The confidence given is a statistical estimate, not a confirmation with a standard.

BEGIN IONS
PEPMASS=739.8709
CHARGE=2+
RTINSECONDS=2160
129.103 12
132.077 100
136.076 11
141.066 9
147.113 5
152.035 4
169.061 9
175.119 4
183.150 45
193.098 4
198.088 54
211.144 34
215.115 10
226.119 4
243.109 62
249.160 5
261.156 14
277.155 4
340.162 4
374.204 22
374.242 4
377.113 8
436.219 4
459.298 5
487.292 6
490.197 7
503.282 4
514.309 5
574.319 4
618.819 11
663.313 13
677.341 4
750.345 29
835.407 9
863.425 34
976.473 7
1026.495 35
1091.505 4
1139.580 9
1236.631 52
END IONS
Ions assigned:
y1 +K	147.113
y2 +N	261.156
y3 +L	374.242
y4 +E	503.282
y5 +C[+57.0215]	663.313
y6 +S	750.345
y7 +L	863.425
y8 +Y	1026.495
y9 +L	1139.580
y10 +P	1236.631
y10^2	618.819
b2 +[+57.0215]-GQ	243.109
b3 +P	340.162
y1-H2O	129.103
b4-NH3	436.219
a2	215.115
internal PL-CO	183.150
internal PL	211.144
internal QP	226.119
internal LY-CO	249.160
internal LY	277.155
internal SC[+57.0215]E	377.113
internal PLYL	487.292
internal LSC[+57.0215]E	490.197
immonium Y	136.076
Peptide matches:
- [+57.0215]-GQPLYLSC[+57.0215]ELNK	65%
- something unlisted	35%

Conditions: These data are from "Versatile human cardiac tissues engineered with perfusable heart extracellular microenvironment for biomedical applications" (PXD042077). Sample organism: Sus scrofa domesticus. Experimental condition: material: decellularized heart extracellular matrix hydrogel. Digested with trypsin. MS/MS on Q Exactive HF, fragmentation by HCD.